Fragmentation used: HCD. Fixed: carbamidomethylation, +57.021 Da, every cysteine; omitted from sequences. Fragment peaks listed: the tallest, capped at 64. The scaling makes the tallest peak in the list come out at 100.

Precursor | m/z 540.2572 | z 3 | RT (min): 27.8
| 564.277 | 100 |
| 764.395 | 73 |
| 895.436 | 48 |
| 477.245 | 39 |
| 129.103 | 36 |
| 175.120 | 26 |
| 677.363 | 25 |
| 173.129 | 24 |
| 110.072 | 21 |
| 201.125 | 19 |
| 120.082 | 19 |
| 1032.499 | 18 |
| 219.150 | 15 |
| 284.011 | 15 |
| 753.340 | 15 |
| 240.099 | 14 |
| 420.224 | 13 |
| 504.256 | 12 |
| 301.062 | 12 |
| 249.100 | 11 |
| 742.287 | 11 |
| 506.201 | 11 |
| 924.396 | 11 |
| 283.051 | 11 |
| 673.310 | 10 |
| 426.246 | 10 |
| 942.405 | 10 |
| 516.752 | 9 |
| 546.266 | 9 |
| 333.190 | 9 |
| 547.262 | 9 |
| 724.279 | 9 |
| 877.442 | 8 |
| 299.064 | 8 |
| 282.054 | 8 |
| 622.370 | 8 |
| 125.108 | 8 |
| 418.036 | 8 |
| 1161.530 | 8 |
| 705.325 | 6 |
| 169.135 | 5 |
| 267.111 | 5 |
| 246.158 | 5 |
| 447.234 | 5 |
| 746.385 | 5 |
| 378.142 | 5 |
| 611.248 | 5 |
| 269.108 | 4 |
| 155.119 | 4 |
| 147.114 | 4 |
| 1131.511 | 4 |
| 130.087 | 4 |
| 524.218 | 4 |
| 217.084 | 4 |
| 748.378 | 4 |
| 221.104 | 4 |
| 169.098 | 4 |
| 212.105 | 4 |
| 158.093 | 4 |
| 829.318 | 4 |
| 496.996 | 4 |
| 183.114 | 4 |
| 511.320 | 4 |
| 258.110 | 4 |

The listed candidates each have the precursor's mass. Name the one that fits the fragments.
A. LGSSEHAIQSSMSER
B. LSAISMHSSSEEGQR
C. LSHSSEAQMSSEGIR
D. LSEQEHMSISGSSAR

Best fit: D

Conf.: near certain, 99%
Peak annotations:
175.120	y1 +R
246.158	y2 +A
333.190	y3 +S
420.224	y4 +S
477.245	y5 +G
564.277	y6 +S
677.363	y7 +I
764.395	y8 +S
895.436	y9 +M
1032.499	y10 +H
516.752	y10++
1161.530	y11 +E
753.340	y14++ +SEQ
201.125	b2 +LS
942.405	b8
158.093	y1-NH3
546.266	y6-H2O
746.385	y8-H2O
183.114	b2-H2O
924.396	b8-H2O
173.129	a2
217.084	internal-SE
240.099	internal-EQ-H2O
249.100	internal-EH-H2O
258.110	internal-EQ
267.111	internal-EH
269.108	internal-HM
110.072	immonium H